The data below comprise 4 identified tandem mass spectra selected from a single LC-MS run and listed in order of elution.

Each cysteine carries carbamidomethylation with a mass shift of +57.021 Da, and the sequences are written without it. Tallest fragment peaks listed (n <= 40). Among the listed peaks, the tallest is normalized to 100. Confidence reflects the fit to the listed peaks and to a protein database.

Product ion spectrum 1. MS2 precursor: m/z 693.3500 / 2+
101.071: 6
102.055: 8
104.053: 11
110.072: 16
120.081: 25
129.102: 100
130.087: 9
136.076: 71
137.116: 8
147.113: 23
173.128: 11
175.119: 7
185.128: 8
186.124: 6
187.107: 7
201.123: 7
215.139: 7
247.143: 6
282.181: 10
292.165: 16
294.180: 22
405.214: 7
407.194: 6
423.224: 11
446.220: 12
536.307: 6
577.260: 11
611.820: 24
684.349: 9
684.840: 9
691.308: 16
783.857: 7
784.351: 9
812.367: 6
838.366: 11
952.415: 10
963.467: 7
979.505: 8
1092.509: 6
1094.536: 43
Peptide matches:
- YKDNTDLIEFK | very strong
What each peak is:
ion	m/z
y1-H2O+	129.102
imm Y	136.076
y9+	1094.536
imm F	120.081
y10++	611.820
y1+	147.113
y2+	294.180
b2+	292.165
y3+	423.224
prec-NH3++	684.840
y1-NH3+	130.087
prec-H2O++	684.349
y8+	979.505
imm E	102.055
b8+	963.467
y3-H2O+	405.214
b3+	407.194
b9+	1092.509
y4+	536.307

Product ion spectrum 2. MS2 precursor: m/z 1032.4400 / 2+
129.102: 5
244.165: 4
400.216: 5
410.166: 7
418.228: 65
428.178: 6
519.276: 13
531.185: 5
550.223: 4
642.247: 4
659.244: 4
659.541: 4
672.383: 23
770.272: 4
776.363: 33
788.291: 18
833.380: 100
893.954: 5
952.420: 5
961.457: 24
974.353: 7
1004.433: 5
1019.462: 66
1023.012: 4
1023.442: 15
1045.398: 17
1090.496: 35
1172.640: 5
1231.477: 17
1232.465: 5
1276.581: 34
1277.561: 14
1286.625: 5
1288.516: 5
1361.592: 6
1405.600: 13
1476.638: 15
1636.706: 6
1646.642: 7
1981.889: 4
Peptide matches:
- GPGSECAEWAWGPCTPSSK | very strong
What each peak is:
ion	m/z
y8+	833.380
y9+	1019.462
y4+	418.228
y10+	1090.496
y11+	1276.581
y7+	776.363
b8+	788.291
b10+	1045.398
b11+	1231.477
y13+	1476.638
prec-H2O++	1023.442
y12+	1405.600
y5+	519.276
b5-H2O+	410.166
b9+	974.353
b15+	1646.642
y14+	1636.706
b5+	428.178
y1-H2O+	129.102
b12+	1288.516
int PGSEC	531.185
y4-H2O+	400.216
b7+	659.244
b8-H2O+	770.272

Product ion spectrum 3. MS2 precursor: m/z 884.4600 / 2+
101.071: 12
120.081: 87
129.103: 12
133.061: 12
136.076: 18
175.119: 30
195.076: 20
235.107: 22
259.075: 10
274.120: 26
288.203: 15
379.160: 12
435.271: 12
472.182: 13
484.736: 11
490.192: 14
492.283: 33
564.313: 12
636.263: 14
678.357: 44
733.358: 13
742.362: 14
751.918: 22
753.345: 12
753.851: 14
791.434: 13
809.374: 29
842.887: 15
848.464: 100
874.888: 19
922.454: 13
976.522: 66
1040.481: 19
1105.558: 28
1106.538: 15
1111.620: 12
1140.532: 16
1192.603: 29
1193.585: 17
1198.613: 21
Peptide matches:
- [+43.0058]-LKGSFSEQGINEFLR | very strong
What each peak is:
ion	m/z
y7+	848.464
imm F	120.081
y8+	976.522
y5+	678.357
y1+	175.119
y10+	1192.603
y9+	1105.558
int SF	235.107
y2+	288.203
y13++	742.362
y13-H2O++	733.358
y6+	791.434
y3+	435.271
imm Q	101.071
a1+	129.103
int GSFS	379.160
y4+	564.313

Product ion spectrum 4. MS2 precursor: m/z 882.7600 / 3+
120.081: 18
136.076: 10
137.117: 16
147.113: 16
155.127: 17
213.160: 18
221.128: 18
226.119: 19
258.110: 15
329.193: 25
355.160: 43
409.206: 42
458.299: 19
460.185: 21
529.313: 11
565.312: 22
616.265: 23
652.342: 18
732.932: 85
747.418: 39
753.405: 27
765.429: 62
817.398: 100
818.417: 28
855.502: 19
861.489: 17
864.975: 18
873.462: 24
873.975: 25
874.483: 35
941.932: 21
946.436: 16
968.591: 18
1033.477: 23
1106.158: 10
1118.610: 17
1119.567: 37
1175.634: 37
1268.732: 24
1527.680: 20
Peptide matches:
- HNSLLSLPQEPYSFSEPAQQAM[+15.9949]R | strong
What each peak is:
ion	m/z
y7+	817.398
b7+	765.429
int PQE	355.160
y7++	409.206
b7-H2O+	747.418
b10+	1119.567
y7-CH4SO+	753.405
y3-CH4SO+	329.193
y9+	1033.477
b5+	565.312
y13+	1527.680
imm F	120.081
b6+	652.342
y8+	946.436
imm Y	136.076

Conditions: Source organism: Homo sapiens. Fragmented by HCD.